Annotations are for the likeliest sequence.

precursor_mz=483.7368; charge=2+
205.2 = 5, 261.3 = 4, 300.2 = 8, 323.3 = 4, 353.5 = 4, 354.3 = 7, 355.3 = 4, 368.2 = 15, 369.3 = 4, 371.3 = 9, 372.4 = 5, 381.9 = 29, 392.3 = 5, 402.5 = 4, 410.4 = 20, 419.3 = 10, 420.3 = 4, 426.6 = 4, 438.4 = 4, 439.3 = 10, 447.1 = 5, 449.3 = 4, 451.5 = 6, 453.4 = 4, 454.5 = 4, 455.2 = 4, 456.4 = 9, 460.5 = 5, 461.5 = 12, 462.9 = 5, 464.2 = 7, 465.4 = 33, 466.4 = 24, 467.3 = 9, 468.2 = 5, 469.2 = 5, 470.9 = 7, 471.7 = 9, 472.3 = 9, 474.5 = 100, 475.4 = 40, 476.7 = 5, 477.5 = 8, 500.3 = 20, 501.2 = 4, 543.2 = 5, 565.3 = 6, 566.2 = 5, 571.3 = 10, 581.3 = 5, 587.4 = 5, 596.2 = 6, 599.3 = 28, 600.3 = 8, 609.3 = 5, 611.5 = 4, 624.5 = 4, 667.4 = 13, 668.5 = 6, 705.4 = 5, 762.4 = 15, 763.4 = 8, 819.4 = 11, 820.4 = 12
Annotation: b_2+ (205.2), y_3-NH3+ (354.3), b_3+ (368.2), b_3+ isotope (369.3), y_3+ (371.3), y_6++ (381.9), y_7++ (410.4), a_4+ (439.3), b_4-H2O+ (449.3), prec-H2O++ (474.5), y_4+ (500.3), y_4+ isotope (501.2), y_5-H2O+ (581.3), b_5+ (596.2), y_5+ (599.3), y_5+ isotope (600.3), y_6+ (762.4), y_6+ isotope (763.4), y_7+ (819.4), b_7+ (820.4)
Suggested sequence: FGYVESHK
P(correct): 99%
Alternatives: none close
Intensity explained: 49%; Observed mass: 965.459 Da; Order taken from the database: S6-H7

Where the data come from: organism=Magallana gigas. Conditions of this sample: material: gill mitochondria; extract: phosphoprotein-enriched mitochondrial proteins. Proteolysis: trypsin. Fragments were measured at unit resolution, so match them within 0.5 m/z.